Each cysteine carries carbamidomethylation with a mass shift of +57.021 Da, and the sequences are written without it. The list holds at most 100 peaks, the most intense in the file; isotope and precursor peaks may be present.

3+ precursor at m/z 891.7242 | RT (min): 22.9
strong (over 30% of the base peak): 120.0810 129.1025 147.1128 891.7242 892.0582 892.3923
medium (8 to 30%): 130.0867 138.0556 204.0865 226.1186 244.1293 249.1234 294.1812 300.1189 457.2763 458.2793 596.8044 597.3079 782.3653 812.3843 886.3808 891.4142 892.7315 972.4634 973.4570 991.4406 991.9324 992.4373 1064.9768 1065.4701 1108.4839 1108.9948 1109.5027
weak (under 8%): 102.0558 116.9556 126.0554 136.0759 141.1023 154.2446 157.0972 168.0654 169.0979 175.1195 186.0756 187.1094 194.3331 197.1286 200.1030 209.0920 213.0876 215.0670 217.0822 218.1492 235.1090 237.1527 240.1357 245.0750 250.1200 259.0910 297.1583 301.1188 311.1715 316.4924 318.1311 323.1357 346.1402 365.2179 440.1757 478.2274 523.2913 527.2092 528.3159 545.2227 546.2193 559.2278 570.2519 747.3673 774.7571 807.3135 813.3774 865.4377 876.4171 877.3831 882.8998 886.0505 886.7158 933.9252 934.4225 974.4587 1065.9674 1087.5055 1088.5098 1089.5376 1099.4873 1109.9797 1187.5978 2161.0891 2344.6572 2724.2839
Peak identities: [(147.1128, "y1 +K"), (294.1812, "y2 +F"), (365.2179, "y3 +A"), (523.2913, "y5 +AS"), (865.4377, "y9"), (596.8044, "y12^2 +GNR"), (747.3673, "y15^2 +SVD"), (876.4171, "y17^2 +EE"), (933.9252, "y18^2 +D"), (991.4406, "y19^2 +D"), (1064.9768, "y20^2 +F"), (1108.4839, "y21^2 +S"), (215.0670, "b2 +[Acetyl]-GD"), (545.2227, "b5 +DKS"), (807.3135, "b7 +FD"), (129.1025, "y1-H2O"), (130.0867, "y1-NH3"), (1099.4873, "y21-H2O^2"), (440.1757, "b4-H2O"), (527.2092, "b5-H2O"), (886.0505, "prec-NH3^3"), (891.7242, "prec^3"), (478.2274, "internal DKSF"), (102.0558, "imm. E"), (120.0810, "imm. F"), (597.3079, "y12^2 iso1"), (886.3808, "prec-NH3^3 iso1"), (886.7158, "prec-NH3^3 iso2"), (892.0582, "prec^3 iso1"), (892.3923, "prec^3 iso2"), (892.7315, "prec^3 iso3"), (934.4225, "y18^2 iso1"), (1065.4701, "y20^2 iso1"), (1065.9674, "y20^2 iso2"), (1108.9948, "y21^2 iso1"), (1109.5027, "y21^2 iso2")]
Hits:
#1 [Acetyl]-GDDKSFDDEESVDGNRPSSAASAFK (prob. 0.99)
Protein match: CLIP-associating protein 2 (CLASP2, O75122) | Measured neutral mass: 2672.151 Da

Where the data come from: The sample material stems from Homo sapiens. The method of fragmentation was HCD.